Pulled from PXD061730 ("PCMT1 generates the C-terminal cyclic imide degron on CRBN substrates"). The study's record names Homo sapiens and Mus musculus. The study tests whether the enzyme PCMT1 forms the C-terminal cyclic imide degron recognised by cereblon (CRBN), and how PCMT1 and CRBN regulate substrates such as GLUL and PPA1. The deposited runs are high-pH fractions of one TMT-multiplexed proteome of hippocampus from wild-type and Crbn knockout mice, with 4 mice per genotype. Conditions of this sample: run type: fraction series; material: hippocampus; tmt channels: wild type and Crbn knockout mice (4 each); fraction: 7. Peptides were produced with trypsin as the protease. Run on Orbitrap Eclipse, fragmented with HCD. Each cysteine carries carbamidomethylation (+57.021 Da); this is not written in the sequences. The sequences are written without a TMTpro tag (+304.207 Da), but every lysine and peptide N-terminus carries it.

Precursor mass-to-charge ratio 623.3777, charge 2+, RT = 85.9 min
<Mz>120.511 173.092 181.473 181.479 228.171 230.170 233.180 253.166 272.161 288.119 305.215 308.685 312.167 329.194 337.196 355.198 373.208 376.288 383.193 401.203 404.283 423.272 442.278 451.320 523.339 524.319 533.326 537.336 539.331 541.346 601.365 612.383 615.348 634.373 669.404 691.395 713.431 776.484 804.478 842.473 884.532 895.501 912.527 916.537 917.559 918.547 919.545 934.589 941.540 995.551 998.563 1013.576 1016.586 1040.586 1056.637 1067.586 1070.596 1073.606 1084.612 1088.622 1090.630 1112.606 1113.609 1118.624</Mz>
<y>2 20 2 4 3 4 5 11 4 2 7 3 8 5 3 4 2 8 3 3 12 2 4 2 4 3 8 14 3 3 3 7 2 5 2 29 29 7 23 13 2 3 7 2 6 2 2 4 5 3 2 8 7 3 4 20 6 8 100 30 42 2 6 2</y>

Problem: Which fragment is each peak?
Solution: y(2) +PG 173.092; y(3) +R 329.194; y(4) +L 442.278; y(6) +GI 612.383; y(7) +T 713.431; y(8) +E 842.473; b(1) +V 404.283; b(2) +E 533.326; b(3) +T 634.373; b(4) +G 691.395; b(5) +I 804.478; b(6) +L 917.559; b(7)^2 +R 537.336; y(3)-17 312.167; b(7)-17 1056.637; a(1) 376.288; a(5) 776.484; internal-TGI 272.161; internal-ETG 288.119; internal-ETGI 401.203; tag ion 305.215

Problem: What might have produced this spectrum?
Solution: {"VETGILRPG": 0.99}

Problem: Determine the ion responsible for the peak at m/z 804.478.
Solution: The peak at m/z 804.478 belongs to b(5), i.e. the first 5 residues (VETGI), charge 1+.